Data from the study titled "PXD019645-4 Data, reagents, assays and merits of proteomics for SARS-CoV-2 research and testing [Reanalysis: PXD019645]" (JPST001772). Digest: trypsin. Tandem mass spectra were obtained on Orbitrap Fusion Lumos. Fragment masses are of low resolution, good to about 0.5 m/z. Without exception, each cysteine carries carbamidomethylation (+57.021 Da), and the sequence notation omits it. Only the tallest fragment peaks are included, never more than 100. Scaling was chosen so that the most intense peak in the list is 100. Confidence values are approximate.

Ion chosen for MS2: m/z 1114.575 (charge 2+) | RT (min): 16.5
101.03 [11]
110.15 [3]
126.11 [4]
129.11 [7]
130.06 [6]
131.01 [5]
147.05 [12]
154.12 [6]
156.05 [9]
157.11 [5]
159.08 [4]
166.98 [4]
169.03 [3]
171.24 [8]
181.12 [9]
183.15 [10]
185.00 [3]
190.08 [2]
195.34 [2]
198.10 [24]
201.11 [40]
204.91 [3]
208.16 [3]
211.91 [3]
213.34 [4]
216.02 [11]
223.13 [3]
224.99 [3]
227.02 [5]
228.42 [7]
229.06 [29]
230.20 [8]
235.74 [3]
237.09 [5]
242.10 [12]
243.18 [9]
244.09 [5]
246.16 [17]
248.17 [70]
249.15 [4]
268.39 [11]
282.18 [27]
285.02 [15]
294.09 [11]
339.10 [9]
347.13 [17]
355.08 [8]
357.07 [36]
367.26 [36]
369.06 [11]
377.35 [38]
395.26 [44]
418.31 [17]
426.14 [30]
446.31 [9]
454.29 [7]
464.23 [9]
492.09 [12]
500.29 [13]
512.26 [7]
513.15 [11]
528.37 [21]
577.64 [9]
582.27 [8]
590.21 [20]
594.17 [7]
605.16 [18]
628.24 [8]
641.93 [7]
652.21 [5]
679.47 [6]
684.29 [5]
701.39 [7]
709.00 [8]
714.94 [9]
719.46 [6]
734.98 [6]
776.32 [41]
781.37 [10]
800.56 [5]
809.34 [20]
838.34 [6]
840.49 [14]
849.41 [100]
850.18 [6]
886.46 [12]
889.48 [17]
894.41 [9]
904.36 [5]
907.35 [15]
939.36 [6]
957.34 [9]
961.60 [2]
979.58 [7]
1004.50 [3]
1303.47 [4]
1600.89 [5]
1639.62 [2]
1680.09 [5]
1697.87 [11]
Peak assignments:
* 147.05 = y1
* 248.17 = y2
* 347.13 = y3
* 418.31 = y4
* 590.21 = y6
* 719.46 = y7
* 776.32 = y8
* 889.48 = y9
* 652.21 = y13(2+)
* 709.00 = y14(2+)
* 1600.89 = y16
* 1697.87 = y17
* 849.41 = y17(2+)
* 229.06 = b2
* 357.07 = b3
* 628.24 = b6
* 129.11 = y1-H2O
* 701.39 = y7-H2O
* 840.49 = y17-H2O(2+)
* 339.10 = b3-H2O
* 426.14 = b4-H2O
* 513.15 = b5-H2O
* 907.35 = b9-H2O
* 1004.50 = b10-H2O
* 201.11 = a2
Rank 1: DLQSSPPSLPLGFLGEGDAVTK
Match confidence: firm, 99%
Also possible: none in contention
Modifications: none; Theoretical neutral mass: 2227.1372 Da; Cleavages seen: 14 of 21; Precursor neutral mass: 2227.135 Da; Stretches of unproven order: D1-L2, P7-S8, P10-F13, G17-D18